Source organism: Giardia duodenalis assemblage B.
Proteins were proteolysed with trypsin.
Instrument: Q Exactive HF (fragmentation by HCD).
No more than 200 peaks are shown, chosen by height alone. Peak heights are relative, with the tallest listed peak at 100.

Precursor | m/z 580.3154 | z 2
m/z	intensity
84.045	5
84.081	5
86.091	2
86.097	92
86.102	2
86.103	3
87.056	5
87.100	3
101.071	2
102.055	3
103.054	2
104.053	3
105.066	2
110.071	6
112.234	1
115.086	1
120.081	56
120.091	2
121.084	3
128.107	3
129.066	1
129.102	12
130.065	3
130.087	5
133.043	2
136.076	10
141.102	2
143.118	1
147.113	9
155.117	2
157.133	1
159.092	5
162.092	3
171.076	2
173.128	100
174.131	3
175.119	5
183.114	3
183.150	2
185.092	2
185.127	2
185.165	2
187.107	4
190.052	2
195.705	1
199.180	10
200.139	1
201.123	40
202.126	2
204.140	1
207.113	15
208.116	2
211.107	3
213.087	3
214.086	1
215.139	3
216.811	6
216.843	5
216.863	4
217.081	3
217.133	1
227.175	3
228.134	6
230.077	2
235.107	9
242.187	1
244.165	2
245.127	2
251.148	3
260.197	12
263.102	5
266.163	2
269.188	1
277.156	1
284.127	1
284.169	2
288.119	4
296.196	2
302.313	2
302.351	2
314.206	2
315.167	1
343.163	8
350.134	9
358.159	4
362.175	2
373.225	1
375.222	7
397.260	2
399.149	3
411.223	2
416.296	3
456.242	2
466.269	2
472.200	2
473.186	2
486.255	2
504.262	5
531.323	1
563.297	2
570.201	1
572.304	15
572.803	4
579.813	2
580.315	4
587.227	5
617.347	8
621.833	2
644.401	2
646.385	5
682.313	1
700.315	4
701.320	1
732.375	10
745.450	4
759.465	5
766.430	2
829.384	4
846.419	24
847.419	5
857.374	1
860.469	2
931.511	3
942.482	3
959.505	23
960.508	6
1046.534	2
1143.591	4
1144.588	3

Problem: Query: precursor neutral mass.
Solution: Evaluating 2 × (m/z − 1.00728) gives 1158.616 Da.

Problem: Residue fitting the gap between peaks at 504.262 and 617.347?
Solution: With a residue mass of 113.084, leucine or isoleucine (L/I) matches the gap of 113.085.

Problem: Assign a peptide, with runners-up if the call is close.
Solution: SIINDLEDLK, 0.99

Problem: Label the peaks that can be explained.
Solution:
y1 147.113
y2 260.197
y3 375.222
y4 504.262
y5 617.347
y6 732.375
y7 846.419
y8 959.505
b2 201.123
b3 314.206
y1-H2O 129.102
y1-NH3 130.087
y2-H2O 242.187
y4-H2O 486.255
y7-NH3 829.384
y8-NH3 942.482
b2-H2O 183.114
b3-H2O 296.196
b4-NH3 411.223
a2 173.128
precursor++ 580.315
int II-CO 199.180
int IN-CO 200.139
int II 227.175
int IN 228.134
int ND 230.077
int IND 343.163
int DLE 358.159
int IIND 456.242
int NDLE 472.200
int DLED 473.186
Imm-E-H2O 84.045
Imm-K-NH3 84.081
Imm-L/I 86.097
Imm-N 87.056
Imm-E 102.055
a2 13C 174.131
b2 13C 202.126
y7 13C 847.419
y8 13C 960.508

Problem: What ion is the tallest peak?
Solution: Peak m/z 173.128 -> a2: the first 2 residues (SI), charge 1+, minus CO.

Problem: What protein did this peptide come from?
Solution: Protein 21.1 (QR46_3190, A0A132NRW5), residues 217 to 226.

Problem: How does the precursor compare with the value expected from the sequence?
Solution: m/z calculated: 580.3139. Resulting error: +2.6 ppm.